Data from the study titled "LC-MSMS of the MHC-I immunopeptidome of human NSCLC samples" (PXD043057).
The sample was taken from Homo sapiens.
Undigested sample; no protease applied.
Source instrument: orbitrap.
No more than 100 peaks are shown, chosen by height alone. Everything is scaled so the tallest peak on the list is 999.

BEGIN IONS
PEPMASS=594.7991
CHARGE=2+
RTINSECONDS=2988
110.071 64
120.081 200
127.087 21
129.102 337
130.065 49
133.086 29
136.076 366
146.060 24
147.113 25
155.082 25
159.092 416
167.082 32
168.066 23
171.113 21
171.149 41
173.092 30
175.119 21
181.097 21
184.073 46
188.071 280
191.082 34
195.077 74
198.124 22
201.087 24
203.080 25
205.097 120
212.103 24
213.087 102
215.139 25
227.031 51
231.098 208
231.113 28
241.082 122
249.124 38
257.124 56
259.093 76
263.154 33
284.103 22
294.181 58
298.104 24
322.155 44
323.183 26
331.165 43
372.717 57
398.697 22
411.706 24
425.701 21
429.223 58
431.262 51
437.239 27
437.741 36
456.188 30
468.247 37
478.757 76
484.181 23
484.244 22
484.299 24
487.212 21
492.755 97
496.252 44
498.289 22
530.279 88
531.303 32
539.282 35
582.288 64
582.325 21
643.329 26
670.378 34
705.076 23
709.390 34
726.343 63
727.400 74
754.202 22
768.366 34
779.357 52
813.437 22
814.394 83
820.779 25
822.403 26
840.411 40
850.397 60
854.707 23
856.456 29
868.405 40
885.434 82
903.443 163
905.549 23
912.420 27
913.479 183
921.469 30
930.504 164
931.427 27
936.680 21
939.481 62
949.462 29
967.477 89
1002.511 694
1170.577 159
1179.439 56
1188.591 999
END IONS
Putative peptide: EEGWRRAVW
Conf.: 99%
Mods: none
Chemical formula: C54H77N17O14
Theoretical neutral mass: 1187.5836 Da
Mass error: +0.0 ppm
Measured neutral mass: 1187.584 Da
Residues the ladder does not order: G3-R5
Identified fragments: 159.092 imm. W, 205.097 y_1, 231.098 a_2, 241.082 b_2-H2O, 259.093 b_2, 298.104 b_3-H2O, 398.697 b_6-H2O(2+), 484.181 b_4-H2O, 484.244 b_8-NH3(2+), 492.755 b_8(2+), 530.279 y_8(2+), 531.303 y_4, 670.378 y_5-NH3, 814.394 b_6, 856.456 y_6-NH3, 868.405 b_7-NH3, 885.434 b_7, 913.479 y_7-NH3, 930.504 y_7, 967.477 b_8-NH3, 1188.591 precursor
Apparently also in the isolation window: EEYWNSSKF, charge 2, m/z 595.26; its peaks: 294.181 y_2, 468.247 y_4, 582.288 y_5, 768.366 y_6, 931.427 y_7